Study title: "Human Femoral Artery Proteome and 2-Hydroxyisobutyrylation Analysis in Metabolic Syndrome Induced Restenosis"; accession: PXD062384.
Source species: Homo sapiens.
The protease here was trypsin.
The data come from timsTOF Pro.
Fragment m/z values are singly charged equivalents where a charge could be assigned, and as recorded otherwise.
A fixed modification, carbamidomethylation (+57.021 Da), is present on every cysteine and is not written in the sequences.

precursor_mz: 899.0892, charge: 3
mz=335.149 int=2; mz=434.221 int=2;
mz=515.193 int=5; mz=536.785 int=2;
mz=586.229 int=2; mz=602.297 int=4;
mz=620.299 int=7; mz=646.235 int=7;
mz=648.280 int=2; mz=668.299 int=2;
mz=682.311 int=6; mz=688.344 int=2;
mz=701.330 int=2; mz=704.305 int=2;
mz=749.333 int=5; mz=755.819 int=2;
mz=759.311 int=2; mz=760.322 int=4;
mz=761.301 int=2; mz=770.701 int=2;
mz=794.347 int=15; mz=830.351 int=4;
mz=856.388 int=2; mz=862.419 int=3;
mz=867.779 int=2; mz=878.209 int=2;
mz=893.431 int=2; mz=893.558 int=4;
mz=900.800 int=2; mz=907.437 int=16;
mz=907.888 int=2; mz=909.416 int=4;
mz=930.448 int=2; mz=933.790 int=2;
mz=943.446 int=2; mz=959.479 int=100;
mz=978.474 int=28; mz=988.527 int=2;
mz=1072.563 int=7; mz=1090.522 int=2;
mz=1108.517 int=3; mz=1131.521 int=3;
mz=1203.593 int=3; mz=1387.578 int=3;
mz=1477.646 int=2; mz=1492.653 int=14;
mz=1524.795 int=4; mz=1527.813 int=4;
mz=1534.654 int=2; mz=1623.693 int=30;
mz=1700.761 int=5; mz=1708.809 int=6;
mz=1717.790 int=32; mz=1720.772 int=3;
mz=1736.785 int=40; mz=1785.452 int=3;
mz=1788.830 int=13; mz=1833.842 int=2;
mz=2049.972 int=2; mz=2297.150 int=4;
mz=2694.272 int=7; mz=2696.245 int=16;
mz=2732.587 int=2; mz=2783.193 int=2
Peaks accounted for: y2 +CR = 335.149, y3 +V = 434.221, y4 +W = 620.299, y5 +E = 749.333, y6 +I = 862.419, y7 +P = 959.479, y8 +I = 1072.563, y8^2 = 536.785, y13 = 1717.790, y14 +A = 1788.830, y21^3 = 856.388, b7 = 794.347, b8 +I = 907.437, b9 +A = 978.474, b11 +PQ = 1203.593, b11^2 = 602.297, b12^2 +C = 682.311, b13 +E = 1492.653, b14 +M = 1623.693, b15 +I = 1736.785, b16 +P = 1833.842, b19^2 +IEW = 1131.521, y13-NH3 = 1700.761, int PQCE = 515.193, int PQCEM = 646.235
Sequence: KCGETAFIAPQCEMIPIEWVCR (confident, 99%)
Modified residues: only the fixed ones; Error: +1.2 ppm; Matched intensity: 75%; Bonds covered: 14 of 21; From protein: Bifunctional phosphoribosylaminoimidazole carboxylase/phosphoribosylaminoimidazole succinocarboxamide synthetase (PAICS, P22234); Taxon: Homo sapiens; Precursor neutral mass: 2694.246 Da; Residues whose order the peaks leave open: C2-F7, P10-Q11, C21-R22